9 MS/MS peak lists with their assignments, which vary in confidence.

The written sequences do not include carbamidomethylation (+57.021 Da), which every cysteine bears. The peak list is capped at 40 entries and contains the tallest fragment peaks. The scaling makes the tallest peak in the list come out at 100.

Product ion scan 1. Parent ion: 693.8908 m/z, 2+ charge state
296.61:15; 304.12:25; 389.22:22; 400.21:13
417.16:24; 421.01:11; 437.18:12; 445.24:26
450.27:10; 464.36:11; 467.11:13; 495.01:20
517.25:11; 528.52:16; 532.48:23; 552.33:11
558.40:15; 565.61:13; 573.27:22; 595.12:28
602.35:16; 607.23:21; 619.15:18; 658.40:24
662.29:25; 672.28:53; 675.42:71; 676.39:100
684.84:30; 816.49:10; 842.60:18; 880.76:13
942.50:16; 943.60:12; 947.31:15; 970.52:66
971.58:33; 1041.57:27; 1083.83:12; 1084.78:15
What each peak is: y4 at 445.24, y5 at 558.40, y6 at 672.28, y8 at 842.60, y9 at 970.52, b2 at 304.12, b3 at 417.16, b5 at 602.35, b8 at 942.50, b9 at 1041.57, b3-NH3 at 400.21, a3 at 389.22, a4 at 517.25, prec-H2O++ at 684.84, y9 isotope at 971.58
Putative peptide: [Delta:H(2)C(2)]-NYIQGINLVQAK (0.85)

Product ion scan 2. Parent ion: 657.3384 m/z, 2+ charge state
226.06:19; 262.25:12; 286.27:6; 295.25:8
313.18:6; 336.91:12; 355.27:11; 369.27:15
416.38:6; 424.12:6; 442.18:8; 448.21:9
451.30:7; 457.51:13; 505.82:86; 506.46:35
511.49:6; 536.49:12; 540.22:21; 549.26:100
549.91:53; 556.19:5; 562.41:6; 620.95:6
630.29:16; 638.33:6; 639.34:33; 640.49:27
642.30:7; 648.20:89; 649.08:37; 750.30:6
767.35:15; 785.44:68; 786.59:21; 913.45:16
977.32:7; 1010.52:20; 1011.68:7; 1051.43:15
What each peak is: y3 at 416.38, y6 at 785.44, y7 at 913.45, y7++ at 457.51, y8 at 1010.52, y8++ at 505.82, y9++ at 549.26, y5-H2O at 638.33, y5-NH3 at 639.34, y6-H2O at 767.35, y7-H2O++ at 448.21, y9-H2O++ at 540.22, b3-H2O at 286.27, a6 at 630.29, prec-H2O++ at 648.20, y6 isotope at 786.59, y8 isotope at 1011.68
Putative peptide: SESPKEPE[Methyl]QLR (0.75) / SESPKE[Methyl]PEQLR (0.10)

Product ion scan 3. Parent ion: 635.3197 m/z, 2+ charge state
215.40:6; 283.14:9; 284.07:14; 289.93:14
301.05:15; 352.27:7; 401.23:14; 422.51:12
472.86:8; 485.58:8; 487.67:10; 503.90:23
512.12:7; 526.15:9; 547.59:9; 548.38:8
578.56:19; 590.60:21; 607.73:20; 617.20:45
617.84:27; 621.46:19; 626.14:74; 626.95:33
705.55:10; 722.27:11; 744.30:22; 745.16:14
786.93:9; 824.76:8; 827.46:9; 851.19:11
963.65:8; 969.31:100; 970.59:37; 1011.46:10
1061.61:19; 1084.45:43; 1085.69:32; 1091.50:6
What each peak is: y2 at 289.93, y6 at 744.30, y8 at 969.31, y9 at 1084.45, b3 at 301.05, b5 at 526.15, b7 at 722.27, b8 at 851.19, b3-H2O at 283.14, b3-NH3 at 284.07, prec-H2O++ at 626.14
Putative peptide: GKDPQPVEEE[Methyl]K (0.65) / GKDPQPVEE[Methyl]EK (0.20)

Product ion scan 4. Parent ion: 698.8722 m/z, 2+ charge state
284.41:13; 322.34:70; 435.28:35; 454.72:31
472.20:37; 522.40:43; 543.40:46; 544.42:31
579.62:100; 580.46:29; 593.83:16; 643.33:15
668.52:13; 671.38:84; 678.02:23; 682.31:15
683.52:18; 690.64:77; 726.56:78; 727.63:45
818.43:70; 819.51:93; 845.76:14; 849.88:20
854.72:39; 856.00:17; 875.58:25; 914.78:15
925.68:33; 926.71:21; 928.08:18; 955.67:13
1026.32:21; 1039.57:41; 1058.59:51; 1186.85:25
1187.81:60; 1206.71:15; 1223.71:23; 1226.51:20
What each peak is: y2 at 322.34, y3 at 435.28, y4 at 522.40, y5 at 579.62, y6 at 726.56, y7 at 854.72, y8 at 925.68, y9 at 1039.57, y10 at 1186.85, y10++ at 593.83, b4 at 472.20, b5 at 543.40, b6 at 671.38, b7 at 818.43, b8 at 875.58, y5 isotope at 580.46, y6 isotope at 727.63, y8 isotope at 926.71
Putative peptide: [Delta:H(2)C(2)]-ALFNAQFGSIFR (0.90)

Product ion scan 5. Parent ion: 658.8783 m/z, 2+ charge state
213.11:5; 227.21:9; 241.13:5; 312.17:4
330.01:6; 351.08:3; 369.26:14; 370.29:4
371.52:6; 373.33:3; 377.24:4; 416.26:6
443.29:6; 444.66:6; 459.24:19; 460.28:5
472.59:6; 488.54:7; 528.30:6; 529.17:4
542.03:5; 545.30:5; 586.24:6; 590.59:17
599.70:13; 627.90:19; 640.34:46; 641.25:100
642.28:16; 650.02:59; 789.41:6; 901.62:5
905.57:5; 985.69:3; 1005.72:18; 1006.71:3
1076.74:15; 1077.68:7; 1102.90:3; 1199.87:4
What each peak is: y4 at 416.26, y7 at 789.41, y9 at 1005.72, y10 at 1076.74, b2 at 241.13, b3 at 312.17, b5 at 528.30, b6 at 641.25, b8 at 901.62, y5-H2O at 545.30, a2 at 213.11, prec-H2O++ at 650.02, b6 isotope at 642.28, y9 isotope at 1006.71, y10 isotope at 1077.68
Putative peptide: [Delta:H(2)C(2)]-TLATDILM[Oxidation]GVLK (0.40)

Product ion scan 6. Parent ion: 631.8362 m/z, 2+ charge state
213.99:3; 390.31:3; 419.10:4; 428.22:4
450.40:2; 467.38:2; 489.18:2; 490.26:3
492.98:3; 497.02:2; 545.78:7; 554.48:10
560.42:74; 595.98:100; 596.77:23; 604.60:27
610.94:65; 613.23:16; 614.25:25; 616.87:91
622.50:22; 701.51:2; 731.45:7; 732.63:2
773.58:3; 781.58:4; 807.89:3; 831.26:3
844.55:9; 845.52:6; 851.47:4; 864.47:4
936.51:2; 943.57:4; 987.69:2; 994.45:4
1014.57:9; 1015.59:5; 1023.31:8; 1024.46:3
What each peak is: y4 at 490.26, y6 at 731.45, y7 at 844.55, y8 at 943.57, y9 at 1014.57, b4 at 419.10, b7 at 773.58, b9 at 987.69, y6 isotope at 732.63, y7 isotope at 845.52, y9 isotope at 1015.59
Putative peptide: TM[Oxidation]AVLQIE[Methyl]AEK (0.30) / TM[Oxidation]AVLQIEAE[Methyl]K (0.10)

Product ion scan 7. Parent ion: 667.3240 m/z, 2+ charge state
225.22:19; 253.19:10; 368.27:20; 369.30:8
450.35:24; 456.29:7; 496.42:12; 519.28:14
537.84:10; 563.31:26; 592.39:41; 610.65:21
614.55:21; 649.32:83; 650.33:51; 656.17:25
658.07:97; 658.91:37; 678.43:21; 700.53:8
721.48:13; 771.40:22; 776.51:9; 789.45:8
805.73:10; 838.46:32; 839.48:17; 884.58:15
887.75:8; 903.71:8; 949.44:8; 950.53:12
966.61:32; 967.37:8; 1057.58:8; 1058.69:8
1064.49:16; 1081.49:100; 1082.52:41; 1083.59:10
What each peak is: y4 at 450.35, y5 at 563.31, y6 at 678.43, y7 at 838.46, y8 at 966.61, y9 at 1081.49, b2 at 253.19, b3 at 368.27, b4 at 496.42, b6 at 771.40, b7 at 884.58, y8-NH3 at 949.44, y9-NH3 at 1064.49, a2 at 225.22, prec-H2O++ at 658.07, y7 isotope at 839.48, y9 isotope at 1082.52
Putative peptide: [Delta:H(2)C(2)]-LLDQCDLSTSR (0.80)

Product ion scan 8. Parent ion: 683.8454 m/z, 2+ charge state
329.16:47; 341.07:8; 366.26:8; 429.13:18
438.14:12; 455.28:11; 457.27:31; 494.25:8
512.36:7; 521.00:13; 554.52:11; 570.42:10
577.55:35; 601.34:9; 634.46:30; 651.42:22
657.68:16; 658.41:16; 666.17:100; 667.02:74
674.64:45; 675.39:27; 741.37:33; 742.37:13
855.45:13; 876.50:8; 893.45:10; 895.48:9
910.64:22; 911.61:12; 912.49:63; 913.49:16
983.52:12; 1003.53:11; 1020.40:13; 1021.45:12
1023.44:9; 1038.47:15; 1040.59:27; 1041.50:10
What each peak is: y3 at 329.16, y4 at 457.27, y5 at 570.42, y7 at 741.37, y8 at 855.45, y9 at 912.49, y10 at 983.52, y11 at 1040.59, y11++ at 521.00, y12++ at 577.55, y13++ at 634.46, b5 at 455.28, b6 at 512.36, b11 at 1038.47, y9-NH3 at 895.48, b4-H2O at 366.26, b5-NH3 at 438.14, b6-H2O at 494.25, b10-NH3 at 893.45, b11-H2O at 1020.40, prec-H2O++ at 674.64, y7 isotope at 742.37, y9 isotope at 913.49, y11 isotope at 1041.50
Putative peptide: [Acetyl]-GNLGAGNGNLQGPR (0.50)

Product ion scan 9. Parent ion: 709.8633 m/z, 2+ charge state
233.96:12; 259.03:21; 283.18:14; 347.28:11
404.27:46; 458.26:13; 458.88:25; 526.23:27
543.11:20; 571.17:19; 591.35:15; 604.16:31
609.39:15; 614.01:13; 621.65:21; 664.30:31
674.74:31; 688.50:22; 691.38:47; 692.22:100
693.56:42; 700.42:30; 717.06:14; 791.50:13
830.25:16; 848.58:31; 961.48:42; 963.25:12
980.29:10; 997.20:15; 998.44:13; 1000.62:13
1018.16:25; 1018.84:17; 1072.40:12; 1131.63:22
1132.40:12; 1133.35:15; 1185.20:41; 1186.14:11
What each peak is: y2 at 233.96, y3 at 347.28, y4 at 404.27, y6 at 604.16, y8 at 848.58, y9 at 961.48, b4 at 458.26, b5 at 571.17, b6 at 700.42, b10 at 1072.40, a2 at 259.03
Putative peptide: [Acetyl]-MLNGLEDSIGLSK (0.90)

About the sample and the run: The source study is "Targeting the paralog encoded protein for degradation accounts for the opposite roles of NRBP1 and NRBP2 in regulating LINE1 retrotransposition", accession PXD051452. Taxonomy: Homo sapiens. The study asks how the paralogous pseudokinases NRBP1 and NRBP2 regulate LINE1 retrotransposition. Endogenous NRBP1/2 was immunoprecipitated from MCF-7 cells with an antibody recognising both proteins and compared with a normal rabbit IgG control, in three replicates, to define the interactome. CHAPS lysis, anti-NRBP1/2 or IgG immunoprecipitation on Protein G Dynabeads, 4–12% Bis-Tris gel, in-gel trypsin digestion; nanoLC C18 on LTQ Orbitrap XL (TOP5) or Orbitrap Elite (TOP25), data-dependent acquisition. Cleavage enzyme: trypsin. Fragments were measured at unit resolution, so match them within 0.5 m/z.